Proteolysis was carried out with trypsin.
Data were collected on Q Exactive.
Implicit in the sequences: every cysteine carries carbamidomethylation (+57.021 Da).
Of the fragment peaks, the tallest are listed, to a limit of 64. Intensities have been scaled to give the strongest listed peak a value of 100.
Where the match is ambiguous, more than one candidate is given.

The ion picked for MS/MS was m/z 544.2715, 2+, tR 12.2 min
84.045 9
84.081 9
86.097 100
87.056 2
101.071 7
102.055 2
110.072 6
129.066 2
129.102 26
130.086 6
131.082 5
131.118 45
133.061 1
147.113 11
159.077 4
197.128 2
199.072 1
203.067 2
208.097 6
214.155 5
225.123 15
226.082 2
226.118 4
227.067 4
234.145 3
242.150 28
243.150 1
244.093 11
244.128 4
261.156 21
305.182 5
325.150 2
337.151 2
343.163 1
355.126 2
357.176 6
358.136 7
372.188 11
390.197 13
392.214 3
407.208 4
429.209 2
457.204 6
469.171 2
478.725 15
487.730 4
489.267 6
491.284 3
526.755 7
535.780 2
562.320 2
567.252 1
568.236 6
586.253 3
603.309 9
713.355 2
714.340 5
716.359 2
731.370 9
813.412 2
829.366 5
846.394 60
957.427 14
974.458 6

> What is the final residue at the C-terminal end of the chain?
Lysine (K)

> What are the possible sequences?
1) LQDQNVENK 99%

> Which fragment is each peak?
147.11: y1+
261.16: y2+
390.20: y3+
489.27: y4+
603.31: y5+
731.37: y6+
846.39: y7+
974.46: y8+
487.73: y8++
242.15: b2+
357.18: b3+
129.10: y1-H2O+
130.09: y1-NH3+
244.13: y2-NH3+
372.19: y3-H2O+
713.36: y6-H2O+
714.34: y6-NH3+
829.37: y7-NH3+
957.43: y8-NH3+
478.73: y8-H2O++
225.12: b2-NH3+
214.16: a2+
244.09: internal QD
325.15: internal NVE-H2O
343.16: internal NVE
358.14: internal DQN
457.20: internal DQNV
84.05: imm(E-H2O)
84.08: imm(K-NH3)
86.10: imm(L/I)
87.06: imm(N)
101.07: imm(Q)
102.06: imm(E)

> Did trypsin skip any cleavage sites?
It has none.

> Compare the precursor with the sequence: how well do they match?
The computed m/z is 544.2726; the error is therefore -1.9 ppm.